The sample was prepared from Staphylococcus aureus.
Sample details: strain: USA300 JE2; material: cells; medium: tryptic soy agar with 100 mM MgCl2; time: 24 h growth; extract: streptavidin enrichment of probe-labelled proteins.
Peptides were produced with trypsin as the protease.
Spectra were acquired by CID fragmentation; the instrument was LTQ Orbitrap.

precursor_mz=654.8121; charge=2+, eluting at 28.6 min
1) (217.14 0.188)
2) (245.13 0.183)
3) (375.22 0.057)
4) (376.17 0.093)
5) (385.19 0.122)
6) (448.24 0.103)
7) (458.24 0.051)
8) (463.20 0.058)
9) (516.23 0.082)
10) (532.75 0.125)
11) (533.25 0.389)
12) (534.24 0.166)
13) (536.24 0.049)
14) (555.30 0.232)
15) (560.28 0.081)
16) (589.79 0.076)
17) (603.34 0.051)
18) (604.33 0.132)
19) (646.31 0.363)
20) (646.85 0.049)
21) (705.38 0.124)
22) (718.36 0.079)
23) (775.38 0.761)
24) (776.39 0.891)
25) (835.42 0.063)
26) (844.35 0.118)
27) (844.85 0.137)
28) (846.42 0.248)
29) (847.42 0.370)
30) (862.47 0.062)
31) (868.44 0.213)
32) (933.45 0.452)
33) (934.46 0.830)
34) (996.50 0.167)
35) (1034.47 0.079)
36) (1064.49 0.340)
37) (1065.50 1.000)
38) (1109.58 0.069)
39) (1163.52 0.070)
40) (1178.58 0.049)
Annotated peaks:
375.22: y3
603.34: y5
718.36: y6
775.38: y7
846.42: y8
933.45: y9
1064.49: y10
532.75: y10^2+
245.13: b2
376.17: b3
463.20: b4
534.24: b5
516.23: b5-H2O
217.14: a2
Assignment: MLMSAGDDIVEK (near certain)
Mods: none
Chemical formula: C54H93N13O20S2
Theoretical neutral mass: 1307.6101 Da
Precursor mass error: -0.4 ppm
Matched intensity: 33%
Backbone bonds with an ion: 7 of 11
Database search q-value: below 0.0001
Precursor neutral mass: 1307.610 Da